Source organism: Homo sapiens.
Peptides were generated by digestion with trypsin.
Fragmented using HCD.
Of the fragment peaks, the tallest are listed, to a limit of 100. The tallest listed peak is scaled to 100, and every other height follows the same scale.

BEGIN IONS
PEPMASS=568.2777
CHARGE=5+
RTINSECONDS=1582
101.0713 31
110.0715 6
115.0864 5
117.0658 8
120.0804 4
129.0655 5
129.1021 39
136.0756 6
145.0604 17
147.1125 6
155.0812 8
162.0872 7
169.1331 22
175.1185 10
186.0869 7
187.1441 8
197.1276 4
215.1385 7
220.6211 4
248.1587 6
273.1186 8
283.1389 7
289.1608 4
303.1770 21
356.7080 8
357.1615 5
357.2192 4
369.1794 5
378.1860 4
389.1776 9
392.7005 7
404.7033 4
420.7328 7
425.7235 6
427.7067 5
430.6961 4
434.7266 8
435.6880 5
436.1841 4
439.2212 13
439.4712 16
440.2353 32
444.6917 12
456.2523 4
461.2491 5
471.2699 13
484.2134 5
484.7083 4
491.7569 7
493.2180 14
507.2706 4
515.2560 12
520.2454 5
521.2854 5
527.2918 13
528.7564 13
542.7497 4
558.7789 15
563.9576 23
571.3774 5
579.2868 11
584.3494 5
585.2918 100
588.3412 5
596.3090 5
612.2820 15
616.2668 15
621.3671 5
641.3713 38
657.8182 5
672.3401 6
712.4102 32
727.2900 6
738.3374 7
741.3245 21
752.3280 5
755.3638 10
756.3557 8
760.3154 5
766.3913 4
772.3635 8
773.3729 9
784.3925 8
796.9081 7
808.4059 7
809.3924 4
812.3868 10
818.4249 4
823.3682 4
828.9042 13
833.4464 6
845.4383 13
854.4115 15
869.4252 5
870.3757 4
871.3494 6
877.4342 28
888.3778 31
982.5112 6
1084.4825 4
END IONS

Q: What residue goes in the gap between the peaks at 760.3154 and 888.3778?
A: The gap amounts to 128.0624; the matching residue is glutamine (Q) at residue mass 128.0586.

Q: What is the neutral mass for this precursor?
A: 2836.352 Da, the result of (m/z minus 1.00728) times 5.

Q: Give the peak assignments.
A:
585.2918 y_16 3+
440.2353 y_4
101.0713 imm. Q
888.3778 b_8
877.4342 y_16 2+
303.1770 y_3
741.3245 y_7
145.0604 b_2
854.4115 y_8
612.2820 y_6
493.2180 b_9 2+
828.9042 y_15 2+
845.4383 y_16-CH4SO 2+
444.6917 b_8 2+
175.1185 y_1
273.1186 b_3
117.0658 a_2
491.7569 y_9 2+
796.9081 y_15-CH4SO 2+
283.1389 int(PGQ)
871.3494 b_8-NH3
672.3401 y_12 2+
110.0715 imm. H
982.5112 y_9
484.2134 b_9-H2O 2+
760.3154 b_7
435.6880 b_8-H2O 2+
427.7067 y_8 2+
542.7497 b_10 2+
484.7083 b_9-NH3 2+
220.6211 y_4 2+
870.3757 b_8-H2O
436.1841 b_8-NH3 2+

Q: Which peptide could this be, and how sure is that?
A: SGQSEDRQPVPGQQM(+15.99)TLKIEGDHGAR
P(correct): 99%
Other candidates: none

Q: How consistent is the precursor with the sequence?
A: The mass error is 0.0 ppm, as the calculated m/z is 568.2777.

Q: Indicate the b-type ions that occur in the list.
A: b2, b3, b7, b8, b9 and b10.